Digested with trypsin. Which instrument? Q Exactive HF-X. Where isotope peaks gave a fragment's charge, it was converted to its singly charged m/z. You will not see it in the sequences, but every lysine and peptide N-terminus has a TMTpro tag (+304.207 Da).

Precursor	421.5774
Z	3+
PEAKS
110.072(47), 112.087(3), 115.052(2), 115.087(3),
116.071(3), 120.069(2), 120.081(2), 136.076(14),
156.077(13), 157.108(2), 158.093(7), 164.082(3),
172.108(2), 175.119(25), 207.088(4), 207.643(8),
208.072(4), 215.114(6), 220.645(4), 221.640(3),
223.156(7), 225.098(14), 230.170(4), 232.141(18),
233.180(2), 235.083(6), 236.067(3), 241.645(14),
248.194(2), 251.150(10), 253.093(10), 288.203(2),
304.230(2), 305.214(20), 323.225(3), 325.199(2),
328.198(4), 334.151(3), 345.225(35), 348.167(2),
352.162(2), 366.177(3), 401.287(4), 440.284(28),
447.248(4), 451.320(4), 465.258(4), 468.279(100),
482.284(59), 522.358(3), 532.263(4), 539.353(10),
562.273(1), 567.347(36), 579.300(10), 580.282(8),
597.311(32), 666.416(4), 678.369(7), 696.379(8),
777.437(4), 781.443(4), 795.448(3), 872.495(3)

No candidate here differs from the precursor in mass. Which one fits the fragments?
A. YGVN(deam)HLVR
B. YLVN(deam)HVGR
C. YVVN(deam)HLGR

C.

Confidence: 99%
Annotation: 110.072 imm H; 112.087 imm R-NH3; 136.076 imm Y; 157.108 y1-H2O; 158.093 y1-NH3; 175.119 y1; 215.114 y2-NH3; 223.156 internal HL-CO; 225.098 internal N(deam)H-CO; 232.141 y2; 241.645 y4²⁺; 251.150 internal HL; 253.093 internal N(deam)H; 305.214 tag ion; 328.198 y3-NH3; 345.225 y3; 352.162 internal VN(deam)H; 366.177 internal N(deam)HL; 440.284 a1; 465.258 y4-NH3; 468.279 b1; 482.284 y4; 539.353 a2; 567.347 b2; 580.282 y5-NH3; 597.311 y5; 666.416 b3; 696.379 y6; 781.443 b4; 795.448 y7